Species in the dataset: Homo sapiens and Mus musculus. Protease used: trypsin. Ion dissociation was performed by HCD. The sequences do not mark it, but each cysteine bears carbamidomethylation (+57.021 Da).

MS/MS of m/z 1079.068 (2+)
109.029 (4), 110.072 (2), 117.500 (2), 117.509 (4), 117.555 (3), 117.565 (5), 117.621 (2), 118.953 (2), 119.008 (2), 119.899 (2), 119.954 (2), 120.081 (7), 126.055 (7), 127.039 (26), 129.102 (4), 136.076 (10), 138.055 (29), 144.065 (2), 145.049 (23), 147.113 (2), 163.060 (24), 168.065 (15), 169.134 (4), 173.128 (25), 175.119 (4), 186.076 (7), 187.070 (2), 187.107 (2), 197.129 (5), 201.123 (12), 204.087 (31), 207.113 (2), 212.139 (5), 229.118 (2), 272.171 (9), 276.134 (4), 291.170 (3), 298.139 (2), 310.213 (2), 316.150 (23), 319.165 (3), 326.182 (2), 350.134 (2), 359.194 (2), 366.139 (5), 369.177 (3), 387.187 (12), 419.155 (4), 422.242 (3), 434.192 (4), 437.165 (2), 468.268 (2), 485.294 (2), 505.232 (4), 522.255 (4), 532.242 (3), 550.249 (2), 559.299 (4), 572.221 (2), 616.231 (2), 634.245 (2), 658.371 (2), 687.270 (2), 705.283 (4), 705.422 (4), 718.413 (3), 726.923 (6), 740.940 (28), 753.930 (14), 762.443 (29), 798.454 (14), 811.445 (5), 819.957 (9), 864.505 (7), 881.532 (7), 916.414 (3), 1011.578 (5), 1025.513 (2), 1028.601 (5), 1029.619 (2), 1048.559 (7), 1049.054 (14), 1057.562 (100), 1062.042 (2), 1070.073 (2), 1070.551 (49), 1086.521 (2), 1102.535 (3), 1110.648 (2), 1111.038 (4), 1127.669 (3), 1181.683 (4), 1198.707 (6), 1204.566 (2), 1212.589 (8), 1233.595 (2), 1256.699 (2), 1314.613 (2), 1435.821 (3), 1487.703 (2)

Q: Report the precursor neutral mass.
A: First m/z − 1.00728, then × 2: 2156.121 Da.

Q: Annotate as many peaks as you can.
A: y1 (175.119), y2 (272.171), y4 (485.294), y8 (881.532), y9 (1028.601), y10 (1127.669), y11 (1198.707), y13²⁺ (726.923), y14²⁺ (762.443), y15²⁺ (819.957), b3 (276.134), b7 (634.245), b8 (705.283), y4-NH3 (468.268), y8-NH3 (864.505), y9-NH3 (1011.578), y10-NH3 (1110.648), y11-NH3 (1181.683), y13-NH3 (1435.821), y13-NH3²⁺ (718.413), y14-NH3²⁺ (753.930), y15-NH3²⁺ (811.445), b7-H2O (616.231), b8-H2O (687.270), precursor-NH3²⁺ (1070.551), APR[Deamidated] internal (326.182), immonium F (120.081)

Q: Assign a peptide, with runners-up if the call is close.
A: AGFAGDDAPR[Deamidated]AVFPSIVGRPR (prob. 0.90)

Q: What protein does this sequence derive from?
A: Actin, cytoplasmic 2 (ACTG1, P63261, Homo sapiens), residues 19 to 39 (not unique: other genes encoding it, 14).

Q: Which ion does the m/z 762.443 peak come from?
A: Identity of m/z 762.443: y14²⁺ - the last 14 residues (APRAVFPSIVGRPR), charge 2+.

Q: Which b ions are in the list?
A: b3, b7 and b8.

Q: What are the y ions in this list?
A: y1, y2, y4, y8, y9, y10, y11, y13, y14 and y15.